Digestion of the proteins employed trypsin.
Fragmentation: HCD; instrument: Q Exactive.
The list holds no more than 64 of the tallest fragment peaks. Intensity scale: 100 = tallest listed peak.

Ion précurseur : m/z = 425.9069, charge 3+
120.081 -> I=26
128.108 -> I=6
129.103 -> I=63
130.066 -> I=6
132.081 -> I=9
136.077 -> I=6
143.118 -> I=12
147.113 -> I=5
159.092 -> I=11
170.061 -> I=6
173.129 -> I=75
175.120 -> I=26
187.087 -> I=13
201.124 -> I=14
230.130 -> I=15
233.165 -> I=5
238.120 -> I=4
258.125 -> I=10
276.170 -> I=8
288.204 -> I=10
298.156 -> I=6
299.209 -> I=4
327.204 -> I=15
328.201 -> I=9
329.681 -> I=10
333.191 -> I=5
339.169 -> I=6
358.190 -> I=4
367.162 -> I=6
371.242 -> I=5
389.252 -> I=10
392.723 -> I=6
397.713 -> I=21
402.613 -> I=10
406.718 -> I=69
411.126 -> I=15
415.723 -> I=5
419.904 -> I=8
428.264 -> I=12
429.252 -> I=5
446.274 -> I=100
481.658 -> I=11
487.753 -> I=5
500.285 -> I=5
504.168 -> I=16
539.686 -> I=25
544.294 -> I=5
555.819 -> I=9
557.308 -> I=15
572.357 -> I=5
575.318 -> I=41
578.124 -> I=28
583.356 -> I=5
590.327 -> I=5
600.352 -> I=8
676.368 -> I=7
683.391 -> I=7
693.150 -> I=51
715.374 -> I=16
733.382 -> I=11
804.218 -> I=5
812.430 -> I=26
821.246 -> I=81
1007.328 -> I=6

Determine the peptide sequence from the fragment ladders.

The precursor m/z of 425.9069 at charge 3+ translates to a neutral mass of 1274.699 Da.

The y ladder begins at 19.018 (water plus a proton) and is read from the C-terminus:
y1 175.120: +156.102 = R
y2 288.204: +113.084 = L/I
y3 389.252: +101.048 = T
y ion 575.318: +186.066 = possibly W, or A + D, or E + G
y ion 676.368: +101.050 = T
y ion 733.382: +57.014 = G
From the final y ion to the whole peptide (MH+): 542.32 = a gap, left open

The b ions, taken from the N-terminus, build up from a proton (1.007):
b2 276.170: +275.163 = possibly F + K
b3 333.191: +57.021 = G
b4 446.274: +113.083 = L/I
b6 600.352: +154.078 = possibly G + P

Across the two ladders, b 446.274 to the complement of y 733.382: 97.06 = P

That gives <gap 275.163>GLPGT<gap 186.066>TLR; these steps do not settle the rest. I and L are not distinguished.

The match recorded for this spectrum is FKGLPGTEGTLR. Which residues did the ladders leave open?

- FK: calculated 275.163, observed 275.163
- EG: calculated 186.064, observed 186.066
Whole peptide: calculated 1274.698 Da, measured 1274.699.

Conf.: very strong, 99%
Peak identities:
- 120.081: immonium F
- 175.120: y(1)
- 276.170: b(2)
- 288.204: y(2)
- 299.209: int(KGL)
- 329.681: y(6)-H2O++
- 333.191: b(3)
- 358.190: y(7)-H2O++
- 371.242: y(3)-H2O
- 389.252: y(3)
- 406.718: b(8)-H2O++
- 415.723: b(8)++
- 419.904: precursor-H2O+++
- 428.264: b(4)-H2O
- 429.252: b(4)-NH3
- 446.274: b(4)
- 555.819: y(11)-H2O++
- 557.308: y(5)-H2O
- 572.357: a(6)
- 575.318: y(5)
- 600.352: b(6)
- 676.368: y(6)
- 683.391: b(7)-H2O
- 715.374: y(7)-H2O
- 733.382: y(7)
- 812.430: b(8)-H2O